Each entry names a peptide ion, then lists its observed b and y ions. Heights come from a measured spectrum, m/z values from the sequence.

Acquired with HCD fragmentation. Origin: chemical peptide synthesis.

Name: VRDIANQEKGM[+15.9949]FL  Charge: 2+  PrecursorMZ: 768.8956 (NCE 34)
256.177 -> 10 [b2]
279.170 -> 38 [y2]
371.204 -> 36 [b3]
399.217 -> 5 [b7²⁺]
484.288 -> 21 [b4]
527.786 -> 8 [b9²⁺]
555.325 -> 37 [b5]
556.296 -> 62 [b10²⁺]
611.322 -> 12 [y5]
629.814 -> 25 [b11²⁺]
669.368 -> 40 [b6]
797.426 -> 51 [b7]
926.469 -> 100 [b8]
1054.564 -> 83 [b9]
1111.585 -> 13 [b10]

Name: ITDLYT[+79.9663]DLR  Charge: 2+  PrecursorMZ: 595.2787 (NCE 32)
175.119 -> 37 [y1]
215.139 -> 53 [b2]
288.203 -> 100 [y2]
330.166 -> 62 [b3]
403.230 -> 26 [y3]
430.699 -> 10 [y6²⁺]
747.307 -> 13 [y5]
860.391 -> 36 [y6]
975.418 -> 85 [y7]
1076.466 -> 47 [y8]

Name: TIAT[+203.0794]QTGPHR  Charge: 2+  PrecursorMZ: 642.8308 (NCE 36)
175.119 -> 58 [y1]
215.139 -> 97 [b2]
286.176 -> 12 [b3]
466.252 -> 48 [y4]
567.300 -> 45 [y5]
695.358 -> 15 [y6]
999.485 -> 17 [y7]
1070.522 -> 100 [y8]

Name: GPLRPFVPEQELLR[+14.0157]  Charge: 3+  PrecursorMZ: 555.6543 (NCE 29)
155.081 -> 3 [b2]
189.135 -> 7 [y1]
302.219 -> 6 [y2]
334.698 -> 6 [b6²⁺]
336.706 -> 1 [y5²⁺]
384.232 -> 25 [b7²⁺]
401.227 -> 1 [y6²⁺]
415.303 -> 11 [y3]
424.267 -> 10 [b4]
432.758 -> 9 [b8²⁺]
449.753 -> 100 [y7²⁺]
497.279 -> 3 [b9²⁺]
499.287 -> 2 [y8²⁺]
544.345 -> 23 [y4]
561.309 -> 2 [b10²⁺]
625.830 -> 1 [b11²⁺]
668.388 -> 24 [b6]
672.404 -> 43 [y5]
699.399 -> 3 [y11²⁺]
755.941 -> 7 [y12²⁺]
767.456 -> 92 [b7]
801.446 -> 23 [y6]
898.499 -> 60 [y7]
993.552 -> 6 [b9]